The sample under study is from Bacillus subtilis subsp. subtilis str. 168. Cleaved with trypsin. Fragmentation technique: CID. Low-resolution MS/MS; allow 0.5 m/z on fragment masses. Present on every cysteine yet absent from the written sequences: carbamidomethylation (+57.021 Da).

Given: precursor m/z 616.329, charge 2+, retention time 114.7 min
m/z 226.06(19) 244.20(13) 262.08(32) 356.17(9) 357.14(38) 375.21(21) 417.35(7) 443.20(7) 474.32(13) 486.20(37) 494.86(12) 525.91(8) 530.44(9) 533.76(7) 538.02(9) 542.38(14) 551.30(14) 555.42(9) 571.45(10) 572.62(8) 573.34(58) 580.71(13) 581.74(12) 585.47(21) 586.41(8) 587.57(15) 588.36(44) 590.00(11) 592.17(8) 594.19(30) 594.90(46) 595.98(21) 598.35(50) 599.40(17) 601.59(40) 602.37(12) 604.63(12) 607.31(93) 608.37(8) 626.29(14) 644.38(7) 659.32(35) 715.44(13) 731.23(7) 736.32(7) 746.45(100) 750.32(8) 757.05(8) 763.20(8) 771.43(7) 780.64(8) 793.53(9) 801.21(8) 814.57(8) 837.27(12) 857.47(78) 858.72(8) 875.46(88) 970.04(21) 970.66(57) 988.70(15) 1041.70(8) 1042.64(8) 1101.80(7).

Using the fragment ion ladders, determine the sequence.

Given a precursor m/z of 616.329 and a charge of 2+, the neutral mass equals 1230.643 Da.

y series, C-terminal end first, starting from the mass of water plus a proton (19.018):
y2 262.08: +243.06 = a gap that could be D + K/Q, or E + N, or G + W, or R + S
y3 375.21: +113.13 = L/I
y4 474.32: +99.11 = V
y5 588.36: +114.04 = N
y6 659.32: +70.96 = A
y7 746.45: +87.13 = S
y8 875.46: +129.01 = E
y9 988.70: +113.24 = L/I
y10 1101.80: +113.10 = L/I
Mass difference, last y ion to MH+: 129.85 = an unread stretch

b ladder, read from the N-terminal end, beginning with a proton (1.007):
b2 244.20: +243.19 = a gap that could be D + K/Q, or E + N, or G + W, or R + S
b3 357.14: +112.94 = L/I
b4 486.20: +129.06 = E
b5 573.34: +87.14 = S
b6 644.38: +71.04 = A
b8 857.47: +213.09 = a gap that could be G + R, or N + V
b9 970.66: +113.19 = L/I
Between the last b ion and the whole peptide (MH+ - H2O): 242.98 = a gap that could be D + K/Q, or E + N, or G + W, or R + S

Reading, N- to C-terminus: [gap 129.85]LLESANVL[gap 243.06] (unresolved stretches are given as masses). L = Leu or Ile.

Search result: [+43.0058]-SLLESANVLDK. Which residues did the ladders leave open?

[+43.0058]-S weighs 130.038, for the gap of 129.85.
DK weighs 243.122, for the gap of 243.06.
Whole peptide: calculated 1230.646 Da, measured 1230.643.

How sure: fairly confident
What each peak is: 746.45 (y7), 607.31 (prec-H2O++), 875.46 (y8), 857.47 (b8), 573.34 (b5), 970.66 (b9), 588.36 (y5), 357.14 (b3), 486.20 (b4), 659.32 (y6), 262.08 (y2), 375.21 (y3), 226.06 (b2-H2O), 988.70 (y9), 626.29 (b6-H2O), 551.30 (y10++), 244.20 (b2), 474.32 (y4), 494.86 (y9++), 555.42 (b5-H2O), 644.38 (b6), 1101.80 (y10)